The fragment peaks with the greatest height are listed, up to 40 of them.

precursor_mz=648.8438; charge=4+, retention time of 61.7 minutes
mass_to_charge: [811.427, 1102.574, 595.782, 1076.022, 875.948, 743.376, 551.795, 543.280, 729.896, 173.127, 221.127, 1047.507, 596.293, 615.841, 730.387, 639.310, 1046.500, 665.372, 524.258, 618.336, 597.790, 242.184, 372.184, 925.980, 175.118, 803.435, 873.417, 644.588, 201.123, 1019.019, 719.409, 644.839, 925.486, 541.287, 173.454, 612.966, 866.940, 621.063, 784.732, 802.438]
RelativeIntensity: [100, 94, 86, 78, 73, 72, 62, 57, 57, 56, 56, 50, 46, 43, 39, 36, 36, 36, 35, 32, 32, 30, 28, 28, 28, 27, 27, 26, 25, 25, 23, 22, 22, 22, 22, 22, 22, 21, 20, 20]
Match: IKTVDGEVEYEVKPGTQTDTKVR, secure
Modified residues: none
Calculated mass: 2591.3443 Da
Error: +0.7 ppm
Matched intensity: 55%
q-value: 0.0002
Observed mass: 2591.346 Da
Fragment assignments: 811.427 y14++ | 1102.574 y10 | 1076.022 y19++ | 875.948 y15++ | 551.795 y10++ | 543.280 y10-NH3++ | 729.896 y13++ | 173.127 int. TV-CO | 615.841 y11++ | 665.372 y12++ | 242.184 b2 | 925.980 y16++ 13C | 175.118 y1 | 644.588 prec-NH3++++ | 201.123 int. TV | 719.409 y6 | 644.839 prec-NH3++++ 13C | 925.486 y16++ | 541.287 y14+++ | 866.940 y15-H2O++

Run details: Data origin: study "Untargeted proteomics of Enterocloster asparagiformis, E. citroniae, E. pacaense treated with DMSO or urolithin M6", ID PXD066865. The sample: material: cell lysate; treatment: vehicle (DMSO); time: 4 h. The digestion used trypsin. The instrument was Orbitrap Fusion.